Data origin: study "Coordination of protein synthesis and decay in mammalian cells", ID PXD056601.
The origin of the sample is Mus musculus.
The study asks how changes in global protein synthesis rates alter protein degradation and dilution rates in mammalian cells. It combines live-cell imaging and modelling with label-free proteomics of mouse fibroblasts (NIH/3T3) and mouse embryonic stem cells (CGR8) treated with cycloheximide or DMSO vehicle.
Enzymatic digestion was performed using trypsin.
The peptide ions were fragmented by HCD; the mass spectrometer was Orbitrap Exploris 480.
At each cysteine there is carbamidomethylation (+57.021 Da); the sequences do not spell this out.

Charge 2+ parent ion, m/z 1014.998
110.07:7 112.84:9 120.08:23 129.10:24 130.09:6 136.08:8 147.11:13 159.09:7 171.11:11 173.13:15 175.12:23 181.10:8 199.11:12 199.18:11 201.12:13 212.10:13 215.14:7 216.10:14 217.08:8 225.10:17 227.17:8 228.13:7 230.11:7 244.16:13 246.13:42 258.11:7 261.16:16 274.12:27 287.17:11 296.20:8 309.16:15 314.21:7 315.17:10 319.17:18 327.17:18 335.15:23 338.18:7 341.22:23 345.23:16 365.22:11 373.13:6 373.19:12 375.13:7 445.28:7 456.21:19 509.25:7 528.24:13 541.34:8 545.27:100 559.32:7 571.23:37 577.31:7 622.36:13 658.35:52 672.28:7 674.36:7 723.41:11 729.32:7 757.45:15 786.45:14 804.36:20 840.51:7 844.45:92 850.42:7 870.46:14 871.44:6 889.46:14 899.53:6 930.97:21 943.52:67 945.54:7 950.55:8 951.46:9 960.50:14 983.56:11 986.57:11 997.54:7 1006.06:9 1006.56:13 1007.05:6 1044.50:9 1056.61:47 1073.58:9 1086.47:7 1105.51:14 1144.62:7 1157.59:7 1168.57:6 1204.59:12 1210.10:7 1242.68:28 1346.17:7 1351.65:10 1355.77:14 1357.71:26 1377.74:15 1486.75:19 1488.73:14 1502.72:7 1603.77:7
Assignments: 175.12 [y1 +R] | 319.17 [y3 +GS] | 545.27 [y5 +PE] | 658.35 [y6 +L] | 844.45 [y8 +SV] | 943.52 [y9 +V] | 1056.61 [y10 +L] | 1242.68 [y11 +W] | 1357.71 [y12 +D] | 1486.75 [y13 +E] | 217.08 [b2 +DT] | 672.28 [b6] | 1086.47 [b9 +DWL] | 528.24 [y5-NH3] | 309.16 [int(PTQ-H2O)] | 327.17 [int(PTQ)] | 373.13 [int(QED)] | 456.21 [int(PTQE)] | 571.23 [int(PTQED)] | 159.09 [imm W]
Call: DTPTQEDWLVSVLPEGSR
Assignment confidence: very high, 99%
Modifications: none
Calculated mass: 2027.9800 Da
Matched intensity: 40%
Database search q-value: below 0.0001
Precursor neutral mass: 2027.981 Da
Order not shown by the fragments: D1-T2, P3-Q5, S11-V12, P14-E15, G16-S17
Likely also present: TVPPAVTGVTFLSGGQSEEEASINLNAINK, 3+, precursor 1015.19. Ions: 147.11 [y1] | 201.12 [b2] | 261.16 [y2] | 445.28 [y4] | 559.32 [y5] | 723.41 [b8] | 786.45 [y7] | 899.53 [y8] | 986.57 [y9]